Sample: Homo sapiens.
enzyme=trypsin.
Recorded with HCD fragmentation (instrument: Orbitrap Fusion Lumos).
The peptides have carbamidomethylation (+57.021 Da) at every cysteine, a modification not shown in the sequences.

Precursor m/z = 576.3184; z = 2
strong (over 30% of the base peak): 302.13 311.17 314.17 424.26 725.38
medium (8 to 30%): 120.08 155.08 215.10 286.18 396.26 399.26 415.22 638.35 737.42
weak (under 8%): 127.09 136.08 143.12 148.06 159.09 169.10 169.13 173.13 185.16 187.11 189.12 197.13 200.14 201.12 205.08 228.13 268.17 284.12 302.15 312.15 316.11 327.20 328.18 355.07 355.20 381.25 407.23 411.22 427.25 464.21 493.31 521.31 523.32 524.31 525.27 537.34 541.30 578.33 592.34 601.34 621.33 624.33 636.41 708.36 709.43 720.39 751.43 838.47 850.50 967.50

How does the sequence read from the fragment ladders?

The neutral mass of the precursor (m/z 576.3184, 2+) is 1150.622 Da.

The y ladder begins at 19.018 (water plus a proton) and is read from the C-terminus:
y1 148.06: +129.04 = E
y2 205.08: +57.02 = G
y3 302.13: +97.05 = P
y4 415.22: +113.09 = L/I
y 725.38: +310.16 = a gap, not read here
y 838.47: +113.09 = L/I
The gap from the last y ion to the whole peptide (MH+) is 313.16, which corresponds to a gap, not read here

Starting from a proton (1.007), the b series reads from the N-terminus:
b2 215.10: +214.09 = a gap (could be D + V, in either order)
b3 314.17: +99.07 = V
b4 427.25: +113.08 = L/I
b5 524.31: +97.06 = P
b7 737.42: +213.11 = a gap (could be G + R, or N + V, in either order)
b8 850.50: +113.08 = L/I
(MH+ - H2O) less the final b ion: 283.12 = a gap (could be P + W, in either order)

Together the steps give <gap 214.09>VLP<gap 213.11>LPGE, with each open stretch written as its mass. L stands for leucine or isoleucine, which have the same mass.

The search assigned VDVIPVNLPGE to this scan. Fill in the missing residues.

VD weighs 214.095, for the gap of 214.09.
VN weighs 213.111, for the gap of 213.11.
Its calculated mass is 1150.623 Da, and the precursor gives 1150.622.

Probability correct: 0.98
Annotation:
m/z 302.13: y3
m/z 314.17: b3
m/z 424.26: internal IPVN
m/z 311.17: internal PVN
m/z 725.38: y7
m/z 215.10: b2
m/z 415.22: y4
m/z 155.08: internal PG
m/z 737.42: b7
m/z 399.26: a4
m/z 286.18: a3
m/z 427.25: b4
m/z 205.08: y2
m/z 197.13: internal PV
m/z 284.12: y3-H2O
m/z 850.50: b8
m/z 708.36: y7-NH3
m/z 187.11: a2
m/z 328.18: internal DVI
m/z 148.06: y1
m/z 169.13: internal PV-CO
m/z 521.31: internal PVNLP
m/z 127.09: internal PG-CO
m/z 200.14: internal NL-CO
m/z 228.13: internal NL
m/z 720.39: b7-NH3
m/z 578.33: internal PVNLPG
m/z 838.47: y8
m/z 709.43: a7
m/z 327.20: internal VNL
m/z 268.17: internal LPG
m/z 524.31: b5